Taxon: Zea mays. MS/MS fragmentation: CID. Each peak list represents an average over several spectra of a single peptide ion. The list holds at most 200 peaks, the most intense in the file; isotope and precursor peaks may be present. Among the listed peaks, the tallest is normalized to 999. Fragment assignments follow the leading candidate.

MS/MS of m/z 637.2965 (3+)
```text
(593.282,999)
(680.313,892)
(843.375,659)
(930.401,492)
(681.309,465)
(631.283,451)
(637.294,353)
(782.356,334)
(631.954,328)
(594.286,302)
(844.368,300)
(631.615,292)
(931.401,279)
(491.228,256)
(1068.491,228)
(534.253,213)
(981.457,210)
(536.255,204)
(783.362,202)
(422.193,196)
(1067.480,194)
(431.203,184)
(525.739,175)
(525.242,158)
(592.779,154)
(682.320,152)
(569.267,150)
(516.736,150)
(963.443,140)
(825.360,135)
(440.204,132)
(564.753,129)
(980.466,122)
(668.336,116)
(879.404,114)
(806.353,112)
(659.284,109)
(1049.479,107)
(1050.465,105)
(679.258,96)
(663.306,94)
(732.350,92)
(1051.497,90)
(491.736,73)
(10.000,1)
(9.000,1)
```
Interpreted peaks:
m/z 536.255: y5
m/z 593.282: y6 +G
m/z 680.313: y7 +S
m/z 843.375: y8 +Y
m/z 422.193: y8^2
m/z 930.401: y9 +S
m/z 564.753: y11^2 +PT
m/z 431.203: b3 +WML
m/z 782.356: b6 +HVD
m/z 879.404: b7 +P
m/z 440.204: b7^2
m/z 980.466: b8 +T
m/z 1067.480: b9 +S
m/z 534.253: b9^2
m/z 659.284: b11^2 +YS
m/z 825.360: y8-H2O
m/z 1049.479: b9-H2O
m/z 525.242: b9-H2O^2
m/z 631.283: p-H2O^3
m/z 637.294: p^3
m/z 525.739: b9-H2O^2 iso1
m/z 594.286: y6 iso1
m/z 631.615: p-H2O^3 iso1
m/z 631.954: p-H2O^3 iso2
m/z 681.309: y7 iso1
m/z 682.320: y7 iso2
m/z 783.362: b6 iso1
m/z 844.368: y8 iso1
m/z 931.401: y9 iso1
m/z 1050.465: b9-H2O iso1
m/z 1068.491: b9 iso1
Proposed sequence: WMLHVDPTSYSGSQSSK (99%)
PTMs: none
Formula: C83H124N22O28S
Intensity explained: 84%
Bonds covered: 8 of 16